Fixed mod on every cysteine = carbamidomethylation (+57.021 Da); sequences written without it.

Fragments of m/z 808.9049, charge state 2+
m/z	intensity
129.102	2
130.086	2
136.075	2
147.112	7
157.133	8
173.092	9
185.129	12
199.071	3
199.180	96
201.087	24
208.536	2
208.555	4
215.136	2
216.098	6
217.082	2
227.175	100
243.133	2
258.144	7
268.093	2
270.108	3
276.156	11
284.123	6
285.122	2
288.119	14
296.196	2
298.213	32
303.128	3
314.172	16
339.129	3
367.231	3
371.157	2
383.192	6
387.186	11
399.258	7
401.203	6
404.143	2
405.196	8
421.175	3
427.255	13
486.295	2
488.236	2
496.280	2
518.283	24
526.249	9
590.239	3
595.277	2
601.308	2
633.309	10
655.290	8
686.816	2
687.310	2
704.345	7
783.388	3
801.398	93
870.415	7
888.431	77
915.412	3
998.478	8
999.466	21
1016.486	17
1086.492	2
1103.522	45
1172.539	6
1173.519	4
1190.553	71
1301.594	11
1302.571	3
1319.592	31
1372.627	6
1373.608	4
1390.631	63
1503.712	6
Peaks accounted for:
129.102,y1-H2O
130.086,y1-NH3
147.112,y1
157.133,int. LA-CO
173.092,int. AE-CO
185.129,int. LA
199.071,int. ES-H2O
199.180,a2
201.087,int. AE
216.098,int. SQ
217.082,int. ES
227.175,b2
243.133,int. LE
258.144,y2-H2O
270.108,int. AES-H2O
276.156,y2
284.123,int. PAD
288.119,int. AES
298.213,b3
303.128,int. SSQ
314.172,int. LAE
371.157,int. SPAD
387.186,y3-H2O
399.258,a4
401.203,y7 2+
405.196,y3
427.255,b4
496.280,b5-H2O
518.283,y4
526.249,int. PADLE
633.309,y5
655.290,int. PADLEE
686.816,y13-H2O 2+
704.345,y6
783.388,y7-H2O
801.398,y7
870.415,y8-H2O
888.431,y8
998.478,y9-H2O
999.466,y9-NH3
1016.486,y9
1086.492,y10-NH3
1103.522,y10
1172.539,y11-H2O
1173.519,y11-NH3
1190.553,y11
1301.594,y12-H2O
1302.571,y12-NH3
1319.592,y12
1372.627,y13-H2O
1373.608,y13-NH3
1390.631,y13
1503.712,y14
Peptide candidates:
1. ILAESSQSPADLEEK, probability 0.99
Modified residues: none; Formula: C68H113N17O28; Error: +0.7 ppm; Intensity explained: 95%; Bond coverage: 14 of 14; Source protein: Ubl carboxyl-terminal hydrolase 18 (USP18, Q9UMW8); Taxon: Homo sapiens; Neutral mass: 1615.795 Da; Residues the ladder does not order: none

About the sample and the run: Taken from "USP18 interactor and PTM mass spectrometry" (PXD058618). Sample from Homo sapiens. Recorded for this sample: strain: HEK293T; material: cells (immunoprecipitate gel band); extract: anti-FLAG immunoprecipitation. Digestion protease: trypsin. How were the spectra acquired? On Q Exactive HF, using HCD.